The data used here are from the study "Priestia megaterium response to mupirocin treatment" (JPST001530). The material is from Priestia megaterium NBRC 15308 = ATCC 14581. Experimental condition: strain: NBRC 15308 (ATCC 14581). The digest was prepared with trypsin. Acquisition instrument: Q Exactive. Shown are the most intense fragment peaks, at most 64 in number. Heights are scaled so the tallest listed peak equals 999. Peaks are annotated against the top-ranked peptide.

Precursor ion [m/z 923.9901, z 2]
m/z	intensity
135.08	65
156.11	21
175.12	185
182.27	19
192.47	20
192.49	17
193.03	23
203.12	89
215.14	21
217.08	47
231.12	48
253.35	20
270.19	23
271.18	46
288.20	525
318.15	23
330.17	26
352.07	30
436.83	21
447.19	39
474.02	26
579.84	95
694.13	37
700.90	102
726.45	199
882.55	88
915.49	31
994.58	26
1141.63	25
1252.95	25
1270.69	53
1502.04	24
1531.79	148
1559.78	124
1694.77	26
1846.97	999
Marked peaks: y1 +R (175.12) | y2 +L (288.20) | y6 (726.45) | y7 +R (882.55) | y9++ +FE (579.84) | y11++ +LE (700.90) | b2 +MV (231.12) | b3 +S (318.15) | b4 +E (447.19) | b13 (1559.78) | y2-H2O (270.19) | y2-NH3 (271.18) | y9-NH3 (1141.63) | y10-NH3 (1270.69) | a2 (203.12) | precursor (1846.97) | SE internal (217.08) | SEL internal (330.17)
First choice: MVSELEFERPIVELR (99%)
Error: -0.1 ppm
Intensity explained: 82%
Bonds covered: 8 of 14
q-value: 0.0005
Protein match: Acetyl-coenzyme A carboxylase carboxyl transferase subunit alpha (accA, A0A0B6ARL6)
Protein positions: 1-15
Species: Priestia megaterium
Neutral mass: 1845.966 Da
Residues the ladder does not order: M1-V2, L5-E6, F7-E8, P10-E13